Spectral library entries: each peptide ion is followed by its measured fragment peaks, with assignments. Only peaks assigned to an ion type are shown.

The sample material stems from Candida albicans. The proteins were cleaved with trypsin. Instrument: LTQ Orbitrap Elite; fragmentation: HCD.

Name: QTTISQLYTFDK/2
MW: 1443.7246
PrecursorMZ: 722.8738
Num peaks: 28
101.072 309 a(1)
120.082 999 imm F
129.103 329 y(1)-H2O
130.087 188 y(1)-NH3
136.077 389 imm Y
147.114 387 y(1)
201.125 192 internal-IS
202.120 191 a(2)
212.105 326 b(2)-H2O
213.089 125 b(2)-NH3
216.099 276 internal-SQ
230.115 286 b(2)
262.141 441 y(2)
313.153 227 b(3)-H2O
329.184 274 internal-ISQ
405.216 348 internal-QLY
409.211 411 y(3)
427.222 116 b(4)-NH3
510.260 538 y(4)
641.325 132 b(6)-H2O
673.323 376 y(5)
713.869 216 precursor-H2O 2+
714.370 239 precursor-H2O 2+ iso1
786.407 238 y(6)
897.445 125 y(7)-NH3
1001.500 720 y(8)
1114.583 122 y(9)
1215.631 195 y(10)
Confidence: very strong